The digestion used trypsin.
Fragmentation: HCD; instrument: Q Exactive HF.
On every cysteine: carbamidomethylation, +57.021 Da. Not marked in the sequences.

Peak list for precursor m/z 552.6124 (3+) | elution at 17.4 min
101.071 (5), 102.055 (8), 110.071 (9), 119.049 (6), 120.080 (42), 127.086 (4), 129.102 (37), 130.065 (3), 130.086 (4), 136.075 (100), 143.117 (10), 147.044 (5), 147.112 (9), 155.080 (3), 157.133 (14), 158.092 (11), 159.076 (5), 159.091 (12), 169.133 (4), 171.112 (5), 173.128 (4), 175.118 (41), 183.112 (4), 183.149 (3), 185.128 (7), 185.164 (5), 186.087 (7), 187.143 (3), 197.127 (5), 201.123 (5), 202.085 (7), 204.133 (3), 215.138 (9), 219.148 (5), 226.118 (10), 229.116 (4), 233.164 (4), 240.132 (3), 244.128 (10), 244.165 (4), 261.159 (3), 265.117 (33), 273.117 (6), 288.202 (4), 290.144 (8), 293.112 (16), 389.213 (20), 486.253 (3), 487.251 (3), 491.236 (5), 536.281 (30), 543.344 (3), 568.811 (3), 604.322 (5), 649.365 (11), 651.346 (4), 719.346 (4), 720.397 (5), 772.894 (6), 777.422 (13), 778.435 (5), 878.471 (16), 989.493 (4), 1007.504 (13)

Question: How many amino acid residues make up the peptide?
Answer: Residues: 14.

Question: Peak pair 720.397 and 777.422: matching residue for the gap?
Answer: The spacing comes out at 57.025. That corresponds to glycine (G), residue mass 57.021.

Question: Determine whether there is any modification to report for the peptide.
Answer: None to report.

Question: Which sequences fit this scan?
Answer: YEIDKETGALFVDR
Confidence: high

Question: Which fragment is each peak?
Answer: {"136.075": "imm. Y", "120.080": "imm. F", "175.118": "y1", "265.117": "a2", "536.281": "y4", "389.213": "y3", "293.112": "b2", "878.471": "y8", "157.133": "internal AL-CO", "777.422": "y7", "1007.504": "y9", "158.092": "y1-NH3", "649.365": "y5", "244.128": "internal DK", "102.055": "imm. E", "290.144": "y2", "185.128": "internal AL", "273.117": "y2-NH3", "720.397": "y6", "201.123": "internal ID-CO", "159.076": "internal TG", "229.116": "internal ID", "233.164": "internal LF-CO", "989.493": "y9-H2O", "261.159": "internal LF", "486.253": "internal EIDK"}

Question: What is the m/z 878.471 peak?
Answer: What appears at m/z 878.471 is y8, namely the last 8 residues (TGALFVDR), charge 1+.

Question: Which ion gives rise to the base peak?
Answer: The peak at m/z 136.075 is the ion imm. Y, which here means the immonium ion of tyrosine.